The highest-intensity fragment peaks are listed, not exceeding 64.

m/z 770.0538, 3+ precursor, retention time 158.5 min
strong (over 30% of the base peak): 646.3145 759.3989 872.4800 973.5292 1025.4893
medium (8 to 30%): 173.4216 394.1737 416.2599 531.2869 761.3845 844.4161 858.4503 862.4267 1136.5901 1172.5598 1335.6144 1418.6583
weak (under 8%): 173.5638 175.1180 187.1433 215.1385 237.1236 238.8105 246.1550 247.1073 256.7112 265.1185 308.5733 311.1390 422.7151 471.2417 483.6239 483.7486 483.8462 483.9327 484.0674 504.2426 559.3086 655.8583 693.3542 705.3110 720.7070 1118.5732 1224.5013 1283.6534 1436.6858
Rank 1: KFEDAGITYFYTLIDDAVAR
Confidence in the match: confident, 99%
Modified residues: none
Formula: C107H158N24O33
Calculated monoisotopic mass: 2307.1423 Da
Error: -1.2 ppm
Intensity explained: 81%
Cleavages seen: 12 of 19
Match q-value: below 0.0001
Residues whose order the peaks leave open: K1-I7, A17-V18
Peak identities:
  759.3989 y7
  646.3145 y6
  872.4800 y8
  973.5292 y9
  1025.4893 b9
  1172.5598 b10
  531.2869 y5
  1136.5901 y10
  862.4267 b8
  416.2599 y4
  761.3845 b7
  844.4161 b8-H2O
  1418.6583 b12-H2O
  1335.6144 b11
  504.2426 b9-H2O++
  237.1236 TY-CO internal
  1118.5732 y10-H2O
  422.7151 b8-H2O++
  1283.6534 y11
  247.1073 TY-H2O internal
  265.1185 TY internal
  246.1550 y2
  215.1385 IT internal
  175.1180 y1
  187.1433 IT-CO internal
  311.1390 YF internal

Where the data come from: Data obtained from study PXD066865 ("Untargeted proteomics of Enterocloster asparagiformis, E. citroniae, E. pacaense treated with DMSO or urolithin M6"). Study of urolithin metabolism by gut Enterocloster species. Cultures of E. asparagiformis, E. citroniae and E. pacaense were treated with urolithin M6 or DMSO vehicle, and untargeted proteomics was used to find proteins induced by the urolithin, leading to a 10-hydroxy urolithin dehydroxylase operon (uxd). Experimental condition: material: cell lysate; treatment: vehicle (DMSO); time: 4 h. Enzyme: trypsin. Data acquired on Orbitrap Fusion.